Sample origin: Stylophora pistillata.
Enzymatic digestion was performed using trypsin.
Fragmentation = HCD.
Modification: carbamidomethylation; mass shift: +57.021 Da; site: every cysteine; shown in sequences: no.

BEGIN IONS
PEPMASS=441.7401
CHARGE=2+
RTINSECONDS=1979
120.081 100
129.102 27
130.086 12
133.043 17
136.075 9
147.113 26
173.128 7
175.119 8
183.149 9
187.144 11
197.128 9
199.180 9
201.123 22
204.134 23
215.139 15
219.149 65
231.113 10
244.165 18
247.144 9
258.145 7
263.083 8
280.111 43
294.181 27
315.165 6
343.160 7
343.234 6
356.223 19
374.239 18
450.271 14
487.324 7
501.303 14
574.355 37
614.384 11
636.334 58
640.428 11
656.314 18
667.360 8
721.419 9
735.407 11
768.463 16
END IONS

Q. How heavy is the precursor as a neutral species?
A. 881.466 Da [(m/z − 1.00728) × 2].

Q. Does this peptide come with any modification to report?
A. Negative.

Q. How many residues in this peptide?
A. Residues: 8.

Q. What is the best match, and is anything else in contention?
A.
1. FVADGVFK | 0.99

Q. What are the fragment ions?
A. imm. F 120.081, a(2) 219.149, y(6) 636.334, y(1)-H2O 129.102, y(2) 294.181, y(1) 147.113, y(4) 450.271, y(1)-NH3 130.086, y(7) 735.407, b(2) 247.144, int(VADG) 343.160

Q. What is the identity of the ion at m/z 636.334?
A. m/z 636.334 = y(6); the last 6 residues (ADGVFK), charge 1+.

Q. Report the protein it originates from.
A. 40S ribosomal protein S3 (RPS3, A0A2B4S2E1), residues 11 to 18.

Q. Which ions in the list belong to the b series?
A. b2.